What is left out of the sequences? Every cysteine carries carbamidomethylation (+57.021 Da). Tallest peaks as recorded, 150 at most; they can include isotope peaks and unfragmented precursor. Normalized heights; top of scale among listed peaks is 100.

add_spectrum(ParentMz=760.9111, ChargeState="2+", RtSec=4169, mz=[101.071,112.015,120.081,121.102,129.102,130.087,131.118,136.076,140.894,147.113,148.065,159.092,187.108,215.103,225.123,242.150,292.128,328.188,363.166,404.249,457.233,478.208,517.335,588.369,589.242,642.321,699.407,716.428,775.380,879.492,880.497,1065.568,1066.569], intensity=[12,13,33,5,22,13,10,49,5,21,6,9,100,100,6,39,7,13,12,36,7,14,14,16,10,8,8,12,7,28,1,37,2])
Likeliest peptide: DVLQWYQAIGSIK
Match probability: 0.99
Chemical formula: C71H109N17O20
Theoretical neutral mass: 1519.8035 Da
Mass error: +2.7 ppm
Share of listed intensity explained: 85%
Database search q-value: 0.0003
Protein match: Flagellar protein FliL (fliL, S6A300)
Residues: 80-92
Assignments:
- imm(Q), 101.071
- y1-H2O, 129.102
- y1-NH3, 130.087
- imm(Y), 136.076
- y1, 147.113
- imm(W), 159.092
- a2, 187.108
- b2, 215.103
- internal-LQ, 242.150
- internal-YQ, 292.128
- b3, 328.188
- internal-YQA, 363.166
- y4, 404.249
- internal-QWY, 478.208
- y5, 517.335
- y6, 588.369
- b5, 642.321
- y7-NH3, 699.407
- y7, 716.428
- y8, 879.492
- y8 M+1, 880.497
- y9, 1065.568
- y9 M+1, 1066.569

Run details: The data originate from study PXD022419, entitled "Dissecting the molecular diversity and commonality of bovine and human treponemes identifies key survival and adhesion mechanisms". Recorded for this sample: organism: Treponema pedis; material: cell pellet. Digest: trypsin. Instrument: Q Exactive.